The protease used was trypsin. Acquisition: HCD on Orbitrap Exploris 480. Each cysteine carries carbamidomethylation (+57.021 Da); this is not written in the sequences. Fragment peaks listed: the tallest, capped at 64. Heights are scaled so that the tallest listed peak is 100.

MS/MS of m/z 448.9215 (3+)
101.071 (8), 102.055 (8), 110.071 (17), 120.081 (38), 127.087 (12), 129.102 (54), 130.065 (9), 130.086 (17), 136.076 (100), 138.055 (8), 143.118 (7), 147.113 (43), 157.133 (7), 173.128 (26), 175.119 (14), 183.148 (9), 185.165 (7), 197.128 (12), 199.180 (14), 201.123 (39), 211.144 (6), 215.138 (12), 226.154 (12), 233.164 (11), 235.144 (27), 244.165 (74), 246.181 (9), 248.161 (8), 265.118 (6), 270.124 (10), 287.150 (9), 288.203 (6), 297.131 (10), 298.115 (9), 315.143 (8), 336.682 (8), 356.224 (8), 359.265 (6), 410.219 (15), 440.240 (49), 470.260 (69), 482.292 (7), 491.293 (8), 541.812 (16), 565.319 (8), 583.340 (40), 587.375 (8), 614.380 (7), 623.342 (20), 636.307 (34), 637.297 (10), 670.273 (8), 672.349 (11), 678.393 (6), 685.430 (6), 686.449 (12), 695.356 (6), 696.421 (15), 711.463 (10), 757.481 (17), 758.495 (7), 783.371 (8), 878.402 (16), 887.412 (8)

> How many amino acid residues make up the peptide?
A total of 12 residues.

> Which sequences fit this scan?
VYTSHAVIDIVK 0.99

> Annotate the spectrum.
mz,ion
110.071,Imm-H
129.102,y1-H2O
130.086,y1-NH3
136.076,Imm-Y
147.113,y1
235.144,a2
246.181,y2
359.265,y3
482.292,y9-H2O²⁺
491.293,y9²⁺
541.812,y10²⁺
587.375,y5
623.342,y11²⁺
686.449,y6
757.481,y7

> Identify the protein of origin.
3-oxoadipate CoA-transferase subunit B (pcaJ, Q1M699, Rhizobium johnstonii), residues 179 to 190; it is shared, with other genes numbering 7.

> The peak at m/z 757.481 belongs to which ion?
m/z 757.481 is labelled y7, which refers to the last 7 residues (AVIDIVK), charge 1+.

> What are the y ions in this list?
y1, y2, y3, y5, y6, y7, y9, y10 and y11.